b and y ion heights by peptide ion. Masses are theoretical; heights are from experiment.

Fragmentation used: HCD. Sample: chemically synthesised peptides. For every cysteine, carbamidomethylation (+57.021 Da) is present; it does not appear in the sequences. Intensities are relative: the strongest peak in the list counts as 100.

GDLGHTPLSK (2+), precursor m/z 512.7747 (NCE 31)
  147.11|87.0 (y1)
  173.06|8.4 (b2)
  234.14|66.5 (y2)
  341.70|38.5 (y6²⁺)
  370.21|42.1 (y7²⁺)
  426.75|100.0 (y8²⁺)
  444.28|52.6 (y4)
  484.26|26.7 (y9²⁺)
  545.33|45.9 (y5)
  581.27|51.7 (b6)
  739.41|50.3 (y7)
  791.40|23.0 (b8)
  878.44|22.0 (b9)

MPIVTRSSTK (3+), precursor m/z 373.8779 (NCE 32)
  147.11|18.8 (y1)
  229.10|1.5 (b2)
  248.16|4.0 (y2)
  335.19|2.4 (y3)
  340.19|5.4 (y6²⁺)
  342.18|1.6 (b3)
  389.72|35.9 (y7²⁺)
  422.22|4.0 (y4)
  441.25|1.2 (b4)
  446.27|30.9 (y8²⁺)
  494.79|21.6 (y9²⁺)
  578.33|4.6 (y5)
  679.37|41.0 (y6)
  778.44|100.0 (y7)
  891.53|33.4 (y8)

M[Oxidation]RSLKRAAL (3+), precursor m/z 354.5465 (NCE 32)
  132.10|100.0 (y1)
  196.09|6.3 (b3²⁺)
  203.14|11.3 (y2)
  304.14|14.1 (b2)
  379.75|7.6 (y7²⁺)
  391.18|27.3 (b3)
  394.73|45.8 (b6²⁺)
  430.28|81.2 (y4)
  457.80|14.2 (y8²⁺)
  465.77|23.6 (b8²⁺)
  504.26|10.3 (b4)
  558.37|88.1 (y5)
  758.49|6.8 (y7)